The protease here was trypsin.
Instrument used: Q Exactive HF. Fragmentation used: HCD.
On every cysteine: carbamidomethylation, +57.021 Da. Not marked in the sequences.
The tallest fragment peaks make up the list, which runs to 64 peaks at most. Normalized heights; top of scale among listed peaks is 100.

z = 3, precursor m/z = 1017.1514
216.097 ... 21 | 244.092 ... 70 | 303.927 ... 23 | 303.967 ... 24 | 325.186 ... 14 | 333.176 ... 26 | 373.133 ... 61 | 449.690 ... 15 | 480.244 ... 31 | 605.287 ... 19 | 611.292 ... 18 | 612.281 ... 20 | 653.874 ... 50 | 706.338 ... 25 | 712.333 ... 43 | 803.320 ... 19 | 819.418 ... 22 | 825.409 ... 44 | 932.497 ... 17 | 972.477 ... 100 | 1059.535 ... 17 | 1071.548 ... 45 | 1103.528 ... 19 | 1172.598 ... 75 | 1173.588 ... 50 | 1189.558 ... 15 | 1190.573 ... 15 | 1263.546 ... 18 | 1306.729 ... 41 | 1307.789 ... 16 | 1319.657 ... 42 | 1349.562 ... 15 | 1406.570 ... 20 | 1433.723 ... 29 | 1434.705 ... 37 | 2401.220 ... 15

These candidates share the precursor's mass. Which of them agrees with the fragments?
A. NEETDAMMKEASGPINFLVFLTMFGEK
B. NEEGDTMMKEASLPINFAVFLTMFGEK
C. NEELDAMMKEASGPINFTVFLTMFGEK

Answer: C
Tally of matched b and y ions: 9 for A, 9 for B and 15 for C.

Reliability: very strong, 99%
Peak labels:
* 216.097 = a2
* 244.092 = b2
* 325.186 = int PIN
* 333.176 = y3
* 373.133 = b3
* 480.244 = y4
* 611.292 = y5
* 712.333 = y6
* 803.320 = b7
* 825.409 = y7
* 972.477 = y8
* 1071.548 = y9
* 1172.598 = y10
* 1189.558 = y21^2+
* 1319.657 = y11
* 1349.562 = b12
* 1406.570 = b13
* 1433.723 = y12